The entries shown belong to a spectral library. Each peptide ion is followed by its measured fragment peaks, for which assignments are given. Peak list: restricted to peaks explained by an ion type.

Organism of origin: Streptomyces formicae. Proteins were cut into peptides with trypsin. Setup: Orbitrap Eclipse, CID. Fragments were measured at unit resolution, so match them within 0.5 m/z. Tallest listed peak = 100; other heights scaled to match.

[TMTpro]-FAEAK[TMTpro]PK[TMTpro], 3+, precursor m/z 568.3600
274.64 10 y2++
451.27 11 y1
452.18 17 b1
490.85 7 y3++
523.30 7 b2
526.32 26 y4++
548.40 100 y2
549.45 12 y2 M+1
578.37 74 b5++
590.84 9 y5++
626.29 15 y6++
652.39 14 b3
723.40 17 b4
980.61 15 y3
Certainty: 0.99

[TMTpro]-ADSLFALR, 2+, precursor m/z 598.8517
175.08 5 y1
271.12 5 y2-NH3
342.17 5 y3-NH3
359.17 3 y3
376.26 8 b1
489.23 3 y4-NH3
491.27 85 b2
506.27 5 y4
578.35 3 b3
589.89 28 p-H2O++
673.40 3 b4-H2O
691.39 24 b4
706.41 100 y6
707.30 9 y6 M+1
820.48 4 b5-H2O
821.48 14 y7
838.44 21 b5
909.50 45 b6
1022.55 34 b7
1023.48 6 b7 M+1
Certainty: 0.99

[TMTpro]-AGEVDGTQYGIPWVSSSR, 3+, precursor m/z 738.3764
349.20 3 y3
409.73 16 y7++
436.22 13 y4
531.69 9 b8++
535.32 7 y5
562.36 3 b3
576.32 4 y10++
604.32 5 b9-H2O++
613.42 37 b9++
632.77 6 b10-H2O++
641.94 69 b10++
661.35 7 b4
689.28 23 b11-H2O++
698.35 73 b11++
721.35 5 y6
776.44 4 b5
818.44 100 y7
819.42 28 y7 M+1
833.44 3 b6
839.93 3 b13++
889.40 10 b14++
931.52 5 y8
934.43 4 b7
988.51 20 y9
989.49 7 y9 M+1
1062.48 9 b8
1151.57 9 y10
1152.56 4 y10 M+1
1282.58 8 b10
1283.59 4 b10 M+1
1395.72 18 b11
1396.70 7 b11 M+1
Certainty: 0.99

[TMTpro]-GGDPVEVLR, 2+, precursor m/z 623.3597
387.25 7 y3
534.27 91 b3
535.11 2 b3 M+1
597.40 2 y5-H2O
614.38 9 p-H2O++
712.42 100 y6
713.41 8 y6 M+1
730.33 2 b5
859.48 11 b6
860.48 1 b6 M+1
958.49 3 b7
1071.56 5 b8
1072.53 2 b8 M+1
Certainty: 0.99